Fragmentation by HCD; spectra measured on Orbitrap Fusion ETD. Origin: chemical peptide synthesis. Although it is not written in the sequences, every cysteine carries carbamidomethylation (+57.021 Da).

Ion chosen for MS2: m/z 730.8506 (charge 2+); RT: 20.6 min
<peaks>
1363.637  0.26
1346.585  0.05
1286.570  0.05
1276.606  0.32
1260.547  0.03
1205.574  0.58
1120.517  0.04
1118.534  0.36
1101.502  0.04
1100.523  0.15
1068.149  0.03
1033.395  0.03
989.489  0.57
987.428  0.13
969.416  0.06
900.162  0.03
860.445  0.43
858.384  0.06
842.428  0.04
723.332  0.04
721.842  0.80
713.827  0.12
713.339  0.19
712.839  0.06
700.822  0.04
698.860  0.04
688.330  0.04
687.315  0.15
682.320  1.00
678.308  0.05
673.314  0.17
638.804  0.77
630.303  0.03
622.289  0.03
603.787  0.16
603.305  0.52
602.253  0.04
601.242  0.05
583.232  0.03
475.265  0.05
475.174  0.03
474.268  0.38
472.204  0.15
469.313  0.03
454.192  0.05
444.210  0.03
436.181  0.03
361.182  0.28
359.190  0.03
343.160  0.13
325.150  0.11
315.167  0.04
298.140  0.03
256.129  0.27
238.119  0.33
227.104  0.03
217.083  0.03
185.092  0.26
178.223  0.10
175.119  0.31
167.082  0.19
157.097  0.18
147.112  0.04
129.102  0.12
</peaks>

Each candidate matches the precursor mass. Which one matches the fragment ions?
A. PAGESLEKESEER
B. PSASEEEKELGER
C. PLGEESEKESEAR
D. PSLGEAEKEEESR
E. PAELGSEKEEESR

PSASEEEKELGER, labeled B. Matched b and y ions per candidate: 4 for A, 21 for B, 4 for C, 7 for D and 5 for E.

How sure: 99%
Fragment matches:
- y12^2, 682.320
- prec-H2O^2, 721.842
- y11^2, 638.804
- y10, 1205.574
- y8, 989.489
- y5, 603.305
- y7, 860.445
- y4, 474.268
- y9, 1118.534
- b3-H2O, 238.119
- y11, 1276.606
- y1, 175.119
- y3, 361.182
- b3, 256.129
- b2, 185.092
- y12, 1363.637
- b2-H2O, 167.082
- a2, 157.097
- y12-H2O^2, 673.314
- b5, 472.204
- b10, 1100.523
- b9, 987.428
- b4, 343.160
- b4-H2O, 325.150
- b9-H2O, 969.416
- b8, 858.384
- b6, 601.242
- b5-H2O, 454.192
- y4+i, 475.265
- b12, 1286.570
- a4, 315.167
- y9-NH3, 1101.502
- b6+i, 602.253
- y7-H2O, 842.428
- SEEE internal, 475.174
- SE internal, 217.083
- b6-H2O, 583.232
- a5, 444.210